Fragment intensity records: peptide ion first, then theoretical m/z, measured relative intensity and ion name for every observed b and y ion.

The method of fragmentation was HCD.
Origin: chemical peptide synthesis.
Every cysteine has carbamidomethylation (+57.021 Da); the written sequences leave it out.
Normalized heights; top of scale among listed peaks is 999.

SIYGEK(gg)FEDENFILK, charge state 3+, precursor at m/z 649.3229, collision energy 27
147.113/60 [y1]
201.123/250 [b2]
260.197/100 [y2]
364.187/20 [b3]
373.281/40 [y3]
520.349/30 [y4]
592.267/100 [b9^2+]
634.392/60 [y5]
698.859/140 [y10^2+]
791.891/180 [y12^2+]
792.389/140 [b6]
873.423/999 [y13^2+]
878.462/150 [y7]
929.965/10 [y14^2+]
1007.504/140 [y8]
1154.573/160 [y9]
1396.711/10 [y10]

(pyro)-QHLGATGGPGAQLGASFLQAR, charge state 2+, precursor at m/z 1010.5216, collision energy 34
175.119/130 [y1]
246.156/80 [y2]
249.098/999 [b2]
362.182/420 [b3]
374.215/100 [y3]
419.204/829 [b4]
487.299/70 [y4]
490.241/340 [b5]
586.296/10 [b13^2+]
591.289/70 [b6]
634.367/60 [y5]
648.310/80 [b7]
658.359/40 [y13^2+]
705.331/140 [b8]
721.399/110 [y6]
792.436/70 [y7]
802.384/10 [b9]
849.458/290 [y8]
859.406/60 [b10]
930.443/50 [b11]
962.542/190 [y9]
1058.501/60 [b12]
1090.600/150 [y10]
1161.637/70 [y11]
1171.585/20 [b13]
1218.659/50 [y12]
1228.607/10 [b14]
1299.644/20 [b15]
1315.712/290 [y13]
1372.733/170 [y14]
1429.755/320 [y15]
1530.802/220 [y16]
1601.839/60 [y17]
1658.861/130 [y18]
1771.945/20 [y19]

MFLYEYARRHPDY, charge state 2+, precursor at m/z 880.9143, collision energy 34
182.081/20 [y1]
279.116/829 [b2]
297.108/60 [y2]
392.200/310 [b3]
394.161/330 [y3]
457.733/90 [y7^2+]
531.220/90 [y4]
539.265/160 [y8^2+]
555.264/20 [b4]
603.786/30 [y9^2+]
615.808/150 [b9^2+]
684.338/130 [b10^2+]
685.318/40 [y10^2+]
687.321/100 [y5]
732.864/60 [b11^2+]
741.860/190 [y11^2+]
790.377/999 [b12^2+]
815.394/30 [y12^2+]
1074.508/50 [b8]
1206.565/20 [y9]
1230.609/80 [b9]

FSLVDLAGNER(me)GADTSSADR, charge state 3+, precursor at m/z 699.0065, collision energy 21
235.108/100 [b2]
348.192/100 [b3]
447.260/150 [b4]
562.287/70 [b5]
589.773/10 [y11^2+]
608.820/10 [b11^2+]
636.295/30 [y6]
646.795/50 [y12^2+]
672.849/30 [b13^2+]
675.306/529 [y13^2+]
710.824/500 [y14^2+]
730.362/30 [b14^2+]
746.408/80 [b7]
751.322/30 [y7]
767.366/220 [y15^2+]
780.886/10 [b15^2+]
824.880/999 [y16^2+]
874.414/549 [y17^2+]
879.380/10 [y9]
930.956/270 [y18^2+]
974.472/100 [y19^2+]

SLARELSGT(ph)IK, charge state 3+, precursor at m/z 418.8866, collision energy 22
147.113/40 [y1]
201.123/150 [b2]
260.197/40 [y2]
279.156/20 [b5^2+]
293.136/20 [y5^2+]
335.698/20 [b6^2+]
492.250/20 [y8^2+]
498.232/30 [y4]
527.768/999 [y9^2+]
557.304/60 [b5]
584.310/80 [y10^2+]
585.264/120 [y5]
670.388/20 [b6]
698.348/10 [y6]

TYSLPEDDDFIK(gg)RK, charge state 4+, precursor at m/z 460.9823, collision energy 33
147.113/649 [y1]
265.118/619 [b2]
303.214/120 [y2]
352.150/470 [b3]
403.256/370 [y5^2+]
459.565/260 [y10^3+]
518.283/430 [y7^2+]
545.352/450 [y3]
575.796/999 [y8^2+]
640.318/500 [y9^2+]
658.436/380 [y4]
688.844/220 [y10^2+]
805.504/140 [y5]

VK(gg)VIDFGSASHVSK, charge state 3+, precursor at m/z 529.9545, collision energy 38
147.113/360 [y1]
234.145/579 [y2]
235.640/140 [y4^2+]
279.156/130 [y5^2+]
314.674/120 [y6^2+]
333.213/390 [y3]
342.214/659 [b2]
358.190/210 [y7^2+]
408.734/90 [b6^2+]
441.282/599 [b3]
460.235/110 [y9^2+]
470.272/370 [y4]
554.366/170 [b4]
557.304/729 [y5]
628.341/519 [y6]
669.393/869 [b5]
715.373/490 [y7]
772.395/999 [y8]
816.461/400 [b6]
873.483/120 [b7]
919.463/310 [y9]
1034.490/380 [y10]
1147.574/110 [y11]

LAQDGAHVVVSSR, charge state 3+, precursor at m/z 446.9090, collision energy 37
175.119/160 [y1]
185.128/140 [b2]
262.151/60 [y2]
349.183/240 [y3]
392.227/270 [y7^2+]
427.746/20 [y8^2+]
446.238/30 [b9^2+]
448.251/370 [y4]
456.257/90 [y9^2+]
513.770/70 [y10^2+]
547.320/999 [y5]
577.799/20 [y11^2+]
613.318/70 [y12^2+]
646.388/729 [y6]
783.447/280 [y7]
854.484/50 [y8]
911.506/150 [y9]
1026.533/130 [y10]

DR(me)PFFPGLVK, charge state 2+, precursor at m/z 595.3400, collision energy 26
147.113/290 [y1]
246.181/200 [y2]
286.151/60 [b2]
359.265/10 [y3]
416.211/80 [b7^2+]
452.768/60 [y8^2+]
472.753/150 [b8^2+]
513.340/110 [y5]
522.287/50 [b9^2+]
530.272/20 [b4]
537.827/999 [y9^2+]
660.408/10 [y6]
677.341/140 [b5]
831.415/220 [b7]
904.529/130 [y8]
944.499/450 [b8]
1043.567/350 [b9]

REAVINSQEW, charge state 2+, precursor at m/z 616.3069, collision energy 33
205.097/699 [y1]
285.174/40 [b5^2+]
286.151/40 [b2]
334.140/100 [y2]
342.195/50 [b6^2+]
357.188/90 [b3]
385.711/160 [b7^2+]
449.741/20 [b8^2+]
456.257/589 [b4]
514.262/150 [b9^2+]
569.341/749 [b5]
683.383/699 [b6]
770.416/330 [b7]
898.474/929 [b8]
1027.517/999 [b9]

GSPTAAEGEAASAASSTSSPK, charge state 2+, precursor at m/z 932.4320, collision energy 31
147.113/90 [y1]
242.114/50 [b3]
244.166/380 [y2]
331.198/80 [y3]
343.161/100 [b4]
414.198/220 [b5]
418.230/130 [y4]
485.235/240 [b6]
519.277/150 [y5]
606.309/230 [y6]
614.278/160 [b7]
693.341/320 [y7]
764.378/310 [y8]
800.342/130 [b9]
835.416/300 [y9]
860.405/200 [y19^2+]
922.448/729 [y10]
993.485/589 [y11]
1064.522/689 [y12]
1193.564/210 [y13]
1250.586/999 [y14]
1379.629/549 [y15]
1450.666/370 [y16]
1521.703/130 [y17]

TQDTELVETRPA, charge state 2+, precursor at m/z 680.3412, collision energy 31
187.108/100 [y2]
230.114/450 [b2]
343.209/70 [y3]
345.140/200 [b3]
444.257/270 [y4]
446.188/70 [b4]
573.299/470 [y5]
575.231/60 [b5]
587.291/20 [b10^2+]
672.367/529 [y6]
688.315/40 [b6]
785.452/539 [y7]
787.383/10 [b7]
914.494/320 [y8]
1015.542/380 [y9]
1130.569/999 [y10]
1173.575/60 [b10]

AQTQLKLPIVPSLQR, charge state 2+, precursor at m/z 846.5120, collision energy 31
175.119/40 [y1]
200.103/10 [b2]
301.151/20 [b3]
542.293/30 [b5]
600.346/250 [y5]
670.388/130 [b6]
699.415/60 [y6]
783.472/310 [b7]
812.499/30 [y7]
880.525/10 [b8]
909.552/999 [y8]
993.609/30 [b9]
1022.636/270 [y9]
1092.678/60 [b10]